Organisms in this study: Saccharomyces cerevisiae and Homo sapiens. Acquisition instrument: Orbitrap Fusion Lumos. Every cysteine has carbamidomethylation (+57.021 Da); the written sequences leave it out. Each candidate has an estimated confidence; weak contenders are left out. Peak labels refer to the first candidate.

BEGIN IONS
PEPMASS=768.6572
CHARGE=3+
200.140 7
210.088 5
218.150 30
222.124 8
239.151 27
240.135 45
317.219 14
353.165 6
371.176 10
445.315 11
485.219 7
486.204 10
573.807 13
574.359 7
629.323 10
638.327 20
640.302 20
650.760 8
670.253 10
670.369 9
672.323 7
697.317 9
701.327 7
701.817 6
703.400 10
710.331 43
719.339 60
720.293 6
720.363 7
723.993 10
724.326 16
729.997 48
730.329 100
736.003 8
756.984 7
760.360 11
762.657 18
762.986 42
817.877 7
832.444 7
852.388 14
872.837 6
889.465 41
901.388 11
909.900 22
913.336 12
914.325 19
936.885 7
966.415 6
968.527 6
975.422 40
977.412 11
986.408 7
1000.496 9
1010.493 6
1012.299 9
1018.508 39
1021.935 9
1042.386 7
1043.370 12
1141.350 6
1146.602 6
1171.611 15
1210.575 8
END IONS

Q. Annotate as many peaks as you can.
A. y2 +AK (218.150); y3 +V (317.219); y4 +K (445.315); y5 +E (574.359); y6 +E (703.400); y7 +E (832.444); y8 +G (889.465); y9 +E (1018.508); y10 +K (1146.602); y10(2+) (573.807); y11(2+) +E (638.327); y13(2+) +ED (760.360); y14(2+) +D (817.877); y2-H2O (200.140); y9-H2O (1000.496); y11-H2O(2+) (629.323); y15-H3PO4(2+) (852.388); y16-H3PO4(2+) (909.900); y17-H3PO4(2+) (975.422); b2-H2O (239.151); b2-NH3 (240.135); b3-NH3 (371.176); b4-H2O (485.219); b4-NH3 (486.204); b8-NH3 (1012.299); b9-NH3 (1141.350); precursor-H3PO4(3+) (736.003); precursor-H2O(3+) (762.657); precursor-NH3(3+) (762.986)

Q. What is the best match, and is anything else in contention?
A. QKMDS(+79.97)DEDEKEGEEEKVAK (confident)

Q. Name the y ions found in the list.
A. y2, y3, y4, y5, y6, y7, y8, y9, y10, y11, y13 and y14.